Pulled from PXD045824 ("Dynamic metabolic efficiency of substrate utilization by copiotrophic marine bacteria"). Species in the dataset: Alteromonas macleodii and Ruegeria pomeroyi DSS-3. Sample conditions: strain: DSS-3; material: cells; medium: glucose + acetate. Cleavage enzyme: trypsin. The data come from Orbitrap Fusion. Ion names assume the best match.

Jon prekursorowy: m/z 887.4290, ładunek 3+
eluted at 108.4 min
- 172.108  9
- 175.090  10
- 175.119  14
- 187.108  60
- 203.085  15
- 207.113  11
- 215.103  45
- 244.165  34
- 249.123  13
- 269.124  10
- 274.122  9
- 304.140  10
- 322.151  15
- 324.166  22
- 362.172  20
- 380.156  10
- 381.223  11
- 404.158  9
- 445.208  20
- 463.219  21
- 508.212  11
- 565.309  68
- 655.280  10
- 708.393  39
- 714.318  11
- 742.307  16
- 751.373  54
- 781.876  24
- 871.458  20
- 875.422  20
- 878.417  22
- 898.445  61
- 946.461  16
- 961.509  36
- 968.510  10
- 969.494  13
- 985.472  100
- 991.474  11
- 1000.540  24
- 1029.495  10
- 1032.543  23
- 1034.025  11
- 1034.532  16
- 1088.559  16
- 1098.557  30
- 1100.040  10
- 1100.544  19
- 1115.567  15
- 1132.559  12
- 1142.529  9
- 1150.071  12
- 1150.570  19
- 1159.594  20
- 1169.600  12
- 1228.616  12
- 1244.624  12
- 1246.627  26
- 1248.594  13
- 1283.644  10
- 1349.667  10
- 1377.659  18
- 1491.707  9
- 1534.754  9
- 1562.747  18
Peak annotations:
m/z 244.165: y2 +PK
m/z 381.223: y3 +H
m/z 565.309: y5 +PS
m/z 751.373: y7 +GE
m/z 898.445: y8 +F
m/z 985.472: y9 +S
m/z 1098.557: y10 +L
m/z 1169.600: y11 +A
m/z 1283.644: y12 +N
m/z 1034.025: y20++
m/z 1150.071: y22++ +TM
m/z 215.103: b2 +DV
m/z 362.172: b3 +F
m/z 463.219: b4 +T
m/z 878.417: b8
m/z 1088.559: b10 +PI
m/z 1159.594: b11 +A
m/z 1246.627: b12 +S
m/z 1377.659: b13 +M
m/z 1491.707: b14 +N
m/z 1562.747: b15 +A
m/z 781.876: b15++
m/z 445.208: b4-H2O
m/z 1228.616: b12-H2O
m/z 946.461: b18-H2O++
m/z 1248.594: b24-H2O++
m/z 187.108: a2
m/z 1349.667: a13
m/z 1534.754: a15
m/z 249.123: internal FT
m/z 304.140: internal PSH-H2O
m/z 322.151: internal PSH
m/z 404.158: internal ASMN
m/z 1034.532: y20++ 13C
m/z 1150.570: y22++ 13C
Match: DVFTMGARPIASMNALSFGEPSHPK (prob. 0.90)
PTMs: none
Formula: C117H182N32O35S2
Share of listed intensity explained: 66%
Cleavages seen: 17 of 24
Protein match: Phosphoribosylformylglycinamidine synthase subunit PurL (purL, Q5LS98)
Position in protein: 115-139
Measured neutral mass: 2659.265 Da